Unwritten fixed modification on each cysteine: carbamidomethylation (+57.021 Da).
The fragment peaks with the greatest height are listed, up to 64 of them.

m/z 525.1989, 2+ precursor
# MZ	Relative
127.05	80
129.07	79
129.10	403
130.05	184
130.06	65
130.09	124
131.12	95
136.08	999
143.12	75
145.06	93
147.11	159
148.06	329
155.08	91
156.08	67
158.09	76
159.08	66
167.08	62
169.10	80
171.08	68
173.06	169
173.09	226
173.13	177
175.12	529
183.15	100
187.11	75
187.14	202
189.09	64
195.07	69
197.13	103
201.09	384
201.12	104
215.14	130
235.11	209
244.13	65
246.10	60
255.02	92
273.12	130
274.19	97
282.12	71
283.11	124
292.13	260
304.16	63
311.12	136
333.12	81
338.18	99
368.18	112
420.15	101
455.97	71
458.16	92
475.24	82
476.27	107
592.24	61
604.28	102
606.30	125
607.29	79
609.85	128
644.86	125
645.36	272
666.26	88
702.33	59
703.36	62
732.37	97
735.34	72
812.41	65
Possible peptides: {"GDFSGQM(+15.99)YE": 0.55}
Measured neutral mass: 1048.383 Da
Fragment matches: 136.08: imm(Y), 148.06: y1, 292.13: a3, 130.05: y1-H2O, 173.06: b2, 311.12: y2, 273.12: internal SGQ, 145.06: a2, 458.16: y3, 333.12: internal GQM(+15.99), 592.24: b6

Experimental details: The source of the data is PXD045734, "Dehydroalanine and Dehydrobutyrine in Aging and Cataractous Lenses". Sampled organism(s): Homo sapiens. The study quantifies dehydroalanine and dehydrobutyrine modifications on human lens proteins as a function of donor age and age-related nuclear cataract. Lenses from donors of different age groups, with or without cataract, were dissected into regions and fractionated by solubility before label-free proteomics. Recorded for this sample: material: lens fiber cells; extract: urea-insoluble fraction; lens region: inner nucleus. Digest: trypsin. The measurements used Q Exactive as the mass spectrometer and HCD for fragmentation.